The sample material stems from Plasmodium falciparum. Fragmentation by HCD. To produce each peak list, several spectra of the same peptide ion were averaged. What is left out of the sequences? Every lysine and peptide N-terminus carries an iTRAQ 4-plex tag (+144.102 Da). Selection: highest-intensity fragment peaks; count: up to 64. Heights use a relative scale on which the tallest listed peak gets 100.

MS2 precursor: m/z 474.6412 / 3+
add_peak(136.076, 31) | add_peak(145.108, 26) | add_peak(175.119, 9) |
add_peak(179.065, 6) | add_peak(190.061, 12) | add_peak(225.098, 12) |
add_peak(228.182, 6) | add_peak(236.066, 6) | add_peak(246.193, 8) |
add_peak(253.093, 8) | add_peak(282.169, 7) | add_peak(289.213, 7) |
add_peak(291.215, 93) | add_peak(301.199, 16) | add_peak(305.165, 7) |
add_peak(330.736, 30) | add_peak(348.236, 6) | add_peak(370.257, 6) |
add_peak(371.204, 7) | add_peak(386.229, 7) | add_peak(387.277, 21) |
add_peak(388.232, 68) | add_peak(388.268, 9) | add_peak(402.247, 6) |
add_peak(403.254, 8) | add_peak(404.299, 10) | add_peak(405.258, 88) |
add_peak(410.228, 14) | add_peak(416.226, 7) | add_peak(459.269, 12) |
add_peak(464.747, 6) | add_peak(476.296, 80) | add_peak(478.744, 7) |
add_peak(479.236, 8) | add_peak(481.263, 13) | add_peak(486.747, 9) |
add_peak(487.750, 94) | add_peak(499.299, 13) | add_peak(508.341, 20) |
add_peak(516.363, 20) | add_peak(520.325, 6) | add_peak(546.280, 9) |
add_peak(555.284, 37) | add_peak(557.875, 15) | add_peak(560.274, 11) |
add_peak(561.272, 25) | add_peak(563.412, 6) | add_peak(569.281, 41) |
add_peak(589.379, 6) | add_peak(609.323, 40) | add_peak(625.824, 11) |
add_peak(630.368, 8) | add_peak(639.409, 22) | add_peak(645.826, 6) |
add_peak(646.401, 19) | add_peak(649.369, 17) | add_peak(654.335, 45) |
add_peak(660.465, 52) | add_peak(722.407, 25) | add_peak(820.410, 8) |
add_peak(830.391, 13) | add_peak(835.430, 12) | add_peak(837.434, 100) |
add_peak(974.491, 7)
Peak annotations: {"y1 +K": 291.215, "y2 +K": 563.412, "y3 +P": 660.465, "y3++": 330.736, "y4++ +I": 387.277, "y6++ +IE": 508.341, "y7++ +V": 557.875, "b3 +YVI": 520.325, "b4 +E": 649.369, "Y immonium": 136.076, "tag ion": 145.108}
Hits:
1. YVIEIPKK	99%
Modified residues: only the fixed ones; Chemical formula: C60[13C]9H116N13[15N]3O15; Order taken from the database: none